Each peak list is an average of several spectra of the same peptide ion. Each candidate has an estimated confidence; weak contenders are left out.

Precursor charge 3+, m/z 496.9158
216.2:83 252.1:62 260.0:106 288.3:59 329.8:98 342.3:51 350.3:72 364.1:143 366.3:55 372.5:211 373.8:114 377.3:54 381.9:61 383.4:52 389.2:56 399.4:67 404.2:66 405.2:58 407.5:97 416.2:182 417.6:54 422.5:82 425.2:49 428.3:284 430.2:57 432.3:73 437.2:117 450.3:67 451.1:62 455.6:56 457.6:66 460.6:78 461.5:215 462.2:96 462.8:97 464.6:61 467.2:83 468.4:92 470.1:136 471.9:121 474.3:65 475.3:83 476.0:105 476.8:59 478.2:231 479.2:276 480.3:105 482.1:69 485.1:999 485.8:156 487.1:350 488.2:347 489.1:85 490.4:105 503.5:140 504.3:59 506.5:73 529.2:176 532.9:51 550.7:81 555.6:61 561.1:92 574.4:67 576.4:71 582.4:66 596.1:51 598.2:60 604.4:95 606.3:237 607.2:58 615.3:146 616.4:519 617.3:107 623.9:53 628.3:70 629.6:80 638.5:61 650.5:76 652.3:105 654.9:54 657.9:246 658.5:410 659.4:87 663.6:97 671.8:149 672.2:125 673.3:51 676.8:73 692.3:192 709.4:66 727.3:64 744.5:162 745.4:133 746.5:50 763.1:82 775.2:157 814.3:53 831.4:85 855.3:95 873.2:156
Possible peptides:
* HEVYESQLNELK, probability 0.99
PTMs: none | Explained intensity: 21% | Bond coverage: 9 of 11
Fragment annotation: 389.2 (y3), 503.5 (y4), 616.4 (y5), 744.5 (y6), 831.4 (y7), 416.2 (y7(2+)), 366.3 (b3), 529.2 (b4), 658.5 (b5), 329.8 (b5(2+)), 437.2 (b7(2+)), 615.3 (b10(2+)), 671.8 (b11(2+)), 617.3 (y5 iso1), 659.4 (b5 iso1)

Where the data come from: The sample derives from Schizosaccharomyces pombe. Ions fragmented via CID. The fragment scans are low resolution (about ±0.5 m/z).